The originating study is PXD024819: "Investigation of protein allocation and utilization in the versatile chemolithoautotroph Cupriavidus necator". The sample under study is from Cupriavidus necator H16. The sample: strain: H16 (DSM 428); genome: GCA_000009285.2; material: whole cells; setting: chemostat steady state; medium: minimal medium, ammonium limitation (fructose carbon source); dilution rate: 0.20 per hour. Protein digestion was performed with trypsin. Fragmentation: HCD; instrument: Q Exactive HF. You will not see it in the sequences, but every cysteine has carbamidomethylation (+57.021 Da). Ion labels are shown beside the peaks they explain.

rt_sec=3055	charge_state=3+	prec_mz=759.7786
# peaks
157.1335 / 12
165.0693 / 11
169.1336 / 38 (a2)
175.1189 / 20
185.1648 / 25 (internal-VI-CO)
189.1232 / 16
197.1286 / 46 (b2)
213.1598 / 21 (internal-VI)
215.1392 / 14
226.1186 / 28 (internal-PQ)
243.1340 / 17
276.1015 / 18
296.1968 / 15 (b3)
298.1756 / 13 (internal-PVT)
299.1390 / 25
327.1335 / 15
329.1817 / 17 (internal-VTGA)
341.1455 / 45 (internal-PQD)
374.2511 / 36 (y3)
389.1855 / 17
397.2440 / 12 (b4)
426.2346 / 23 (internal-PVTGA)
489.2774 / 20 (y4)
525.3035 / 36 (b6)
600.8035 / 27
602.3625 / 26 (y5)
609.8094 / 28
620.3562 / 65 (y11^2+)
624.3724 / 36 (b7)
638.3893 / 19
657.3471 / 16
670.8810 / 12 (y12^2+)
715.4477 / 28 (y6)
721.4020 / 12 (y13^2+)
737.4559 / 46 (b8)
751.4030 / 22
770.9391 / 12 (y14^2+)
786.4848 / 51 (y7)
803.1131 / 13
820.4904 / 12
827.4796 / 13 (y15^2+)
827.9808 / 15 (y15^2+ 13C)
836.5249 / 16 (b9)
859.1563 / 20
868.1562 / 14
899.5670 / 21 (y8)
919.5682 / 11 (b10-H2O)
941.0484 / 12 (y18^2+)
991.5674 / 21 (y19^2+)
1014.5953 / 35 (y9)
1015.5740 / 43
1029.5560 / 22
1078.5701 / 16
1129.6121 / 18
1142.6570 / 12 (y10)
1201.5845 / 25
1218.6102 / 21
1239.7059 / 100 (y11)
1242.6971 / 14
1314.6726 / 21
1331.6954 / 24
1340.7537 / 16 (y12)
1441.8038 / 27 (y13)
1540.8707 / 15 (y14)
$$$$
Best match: VPVTGAVIVTTPQDIALLDARK [98%]
Chemical formula: C102H177N27O31
Calculated mass: 2276.3104 Da
Error: +1.6 ppm
Bonds covered: 17 of 21
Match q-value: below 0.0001
Protein match: Iron-sulfur cluster carrier protein (apbC, Q0K2M3)
Location: 228-249